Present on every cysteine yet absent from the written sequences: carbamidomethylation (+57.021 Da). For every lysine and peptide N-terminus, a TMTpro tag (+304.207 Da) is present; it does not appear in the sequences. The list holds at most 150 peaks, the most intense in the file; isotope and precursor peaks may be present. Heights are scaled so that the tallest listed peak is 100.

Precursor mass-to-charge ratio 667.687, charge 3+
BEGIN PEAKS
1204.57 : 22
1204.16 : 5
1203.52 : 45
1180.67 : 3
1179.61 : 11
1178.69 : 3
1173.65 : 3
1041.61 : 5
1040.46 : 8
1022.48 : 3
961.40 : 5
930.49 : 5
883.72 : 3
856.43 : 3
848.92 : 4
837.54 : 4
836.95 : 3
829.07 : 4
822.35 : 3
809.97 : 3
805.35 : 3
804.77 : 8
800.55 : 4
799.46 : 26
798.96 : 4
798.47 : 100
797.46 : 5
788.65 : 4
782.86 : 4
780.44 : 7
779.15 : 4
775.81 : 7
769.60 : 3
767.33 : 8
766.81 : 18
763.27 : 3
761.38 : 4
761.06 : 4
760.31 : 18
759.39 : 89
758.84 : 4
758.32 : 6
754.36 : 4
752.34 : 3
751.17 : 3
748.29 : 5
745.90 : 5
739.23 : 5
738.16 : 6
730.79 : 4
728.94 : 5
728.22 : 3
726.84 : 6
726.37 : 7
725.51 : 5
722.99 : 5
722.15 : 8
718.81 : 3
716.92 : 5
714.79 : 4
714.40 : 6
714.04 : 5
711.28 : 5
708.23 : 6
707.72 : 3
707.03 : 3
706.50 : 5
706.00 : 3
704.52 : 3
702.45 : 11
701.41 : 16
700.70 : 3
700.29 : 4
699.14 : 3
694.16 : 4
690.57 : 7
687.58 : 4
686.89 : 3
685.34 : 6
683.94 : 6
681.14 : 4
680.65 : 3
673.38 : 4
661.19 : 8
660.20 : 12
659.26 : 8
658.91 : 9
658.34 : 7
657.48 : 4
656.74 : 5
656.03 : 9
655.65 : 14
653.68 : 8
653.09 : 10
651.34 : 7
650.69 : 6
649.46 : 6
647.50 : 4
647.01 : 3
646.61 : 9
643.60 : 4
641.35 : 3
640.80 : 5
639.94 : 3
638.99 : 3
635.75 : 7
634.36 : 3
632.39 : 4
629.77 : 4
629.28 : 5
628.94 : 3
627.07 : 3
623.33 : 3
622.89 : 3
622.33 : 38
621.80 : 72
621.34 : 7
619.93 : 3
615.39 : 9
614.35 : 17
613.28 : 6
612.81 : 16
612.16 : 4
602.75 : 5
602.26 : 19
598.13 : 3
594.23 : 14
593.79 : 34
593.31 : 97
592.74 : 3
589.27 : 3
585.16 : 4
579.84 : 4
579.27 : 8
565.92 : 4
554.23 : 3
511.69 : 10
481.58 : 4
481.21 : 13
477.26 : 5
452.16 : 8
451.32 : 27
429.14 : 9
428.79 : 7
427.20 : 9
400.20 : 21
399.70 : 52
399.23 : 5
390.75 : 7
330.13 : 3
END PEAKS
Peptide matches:
  CFFPPSYPSYK, 0.99
Molecular formula: C84[13C]14H139N15[15N]4O23S | Backbone bonds with an ion: 7 of 10 | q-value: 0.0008 | Precursor neutral mass: 2000.039 Da | Termini: one end was not made by the enzyme | Order not shown by the fragments: C1-F3, P5-S6
Assignments: y4^2+ 399.70, y1 451.32, y1 isotope 452.16, y5^2+ 481.21, b7-H2O^2+ 593.31, b7^2+ 602.26, y8-H2O^2+ 612.81, y2 614.35, y2 isotope 615.39, y8^2+ 621.80, y3 701.41, b3 759.39, b3 isotope 760.31, b10-H2O^2+ 766.81, y4 798.47, b4 856.43, b6 1040.46, b6 isotope 1041.61, b7 1203.52

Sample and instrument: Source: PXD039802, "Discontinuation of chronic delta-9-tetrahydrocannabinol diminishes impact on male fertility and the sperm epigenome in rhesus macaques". The sample analysed here came from Macaca mulatta. enzyme=trypsin. The mass spectrometer was Orbitrap Fusion. The fragment scans are low resolution (about ±0.5 m/z).